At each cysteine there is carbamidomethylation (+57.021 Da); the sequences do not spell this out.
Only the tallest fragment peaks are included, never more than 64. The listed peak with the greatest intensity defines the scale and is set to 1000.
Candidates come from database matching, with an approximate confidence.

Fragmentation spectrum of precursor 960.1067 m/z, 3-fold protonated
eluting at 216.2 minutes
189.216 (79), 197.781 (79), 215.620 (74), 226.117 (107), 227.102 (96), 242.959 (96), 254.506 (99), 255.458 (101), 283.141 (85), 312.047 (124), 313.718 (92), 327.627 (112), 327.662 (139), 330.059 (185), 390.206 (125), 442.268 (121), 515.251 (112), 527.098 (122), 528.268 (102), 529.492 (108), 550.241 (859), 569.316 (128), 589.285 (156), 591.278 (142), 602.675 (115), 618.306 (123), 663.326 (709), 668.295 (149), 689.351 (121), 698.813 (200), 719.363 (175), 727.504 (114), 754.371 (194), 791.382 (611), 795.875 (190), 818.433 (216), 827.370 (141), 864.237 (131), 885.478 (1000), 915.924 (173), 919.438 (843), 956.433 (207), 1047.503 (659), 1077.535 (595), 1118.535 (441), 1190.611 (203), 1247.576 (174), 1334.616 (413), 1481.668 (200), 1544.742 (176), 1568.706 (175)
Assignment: SDPEELREPQQSFSEAQQQLCNTR isolated at M+1 (0.85)
Theoretical neutral mass: 2876.2995 Da
From protein: Golgin subfamily B member 1 (GOLGB1, Q14789)
Order not fixed by the main ion series: S1-E8, P9-Q10, N22-R24
Peaks accounted for: 226.117 int PQ | 227.102 int PE | 390.206 y3 | 515.251 y8-H2O(2+) | 550.241 y4 | 591.278 b10(2+) | 663.326 y5 | 698.813 b12(2+) | 754.371 int PEELRE | 791.382 y6 | 915.924 b16(2+) | 919.438 y7 | 956.433 b8 | 1047.503 y8 | 1118.535 y9 | 1247.576 y10 | 1334.616 y11 | 1481.668 y12 | 1568.706 y13

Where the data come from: The sample comes from Homo sapiens. Sample conditions: material: cell lysate tryptic digest; method: 1D RP UHPLC-MS/MS, 600 min gradient. The enzyme used for digestion was trypsin. The fragmentation method was HCD.